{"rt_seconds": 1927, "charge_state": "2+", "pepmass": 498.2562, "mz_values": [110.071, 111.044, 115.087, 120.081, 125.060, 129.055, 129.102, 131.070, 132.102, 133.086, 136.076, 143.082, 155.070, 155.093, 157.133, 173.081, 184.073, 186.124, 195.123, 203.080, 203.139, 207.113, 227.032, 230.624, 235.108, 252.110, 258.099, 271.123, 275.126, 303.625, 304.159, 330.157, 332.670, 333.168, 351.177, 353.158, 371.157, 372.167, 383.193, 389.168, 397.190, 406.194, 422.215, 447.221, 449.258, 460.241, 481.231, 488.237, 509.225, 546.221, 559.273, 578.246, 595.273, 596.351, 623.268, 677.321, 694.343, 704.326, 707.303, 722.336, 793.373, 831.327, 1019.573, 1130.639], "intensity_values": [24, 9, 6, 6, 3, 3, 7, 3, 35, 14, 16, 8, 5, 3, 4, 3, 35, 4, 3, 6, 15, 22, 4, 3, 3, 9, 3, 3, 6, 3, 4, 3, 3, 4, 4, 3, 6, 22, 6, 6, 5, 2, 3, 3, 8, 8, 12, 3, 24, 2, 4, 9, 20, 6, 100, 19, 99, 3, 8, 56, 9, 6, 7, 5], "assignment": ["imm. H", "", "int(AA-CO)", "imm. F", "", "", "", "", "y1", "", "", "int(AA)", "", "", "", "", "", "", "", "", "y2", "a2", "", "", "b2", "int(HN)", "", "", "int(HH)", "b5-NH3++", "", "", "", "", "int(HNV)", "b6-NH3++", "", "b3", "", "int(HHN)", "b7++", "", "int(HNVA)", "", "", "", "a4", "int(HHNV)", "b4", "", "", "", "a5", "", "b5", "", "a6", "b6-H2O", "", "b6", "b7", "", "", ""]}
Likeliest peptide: SFHHNVAAL - very high, 99%
PTMs: none
Calculated monoisotopic mass: 994.4985 Da
Mass error: -0.6 ppm
Matched intensity: 68%
Bond coverage: 7 of 8
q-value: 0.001
From protein: Ferroptosis suppressor protein 1 (AIFM2, Q9BRQ8)
Residues: 45-53
Order not shown by the fragments: S1-F2

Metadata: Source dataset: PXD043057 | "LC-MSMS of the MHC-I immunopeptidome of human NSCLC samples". The sample under study is from Homo sapiens. These peptides were analyzed without prior protease digestion. The mass spectrometer was orbitrap.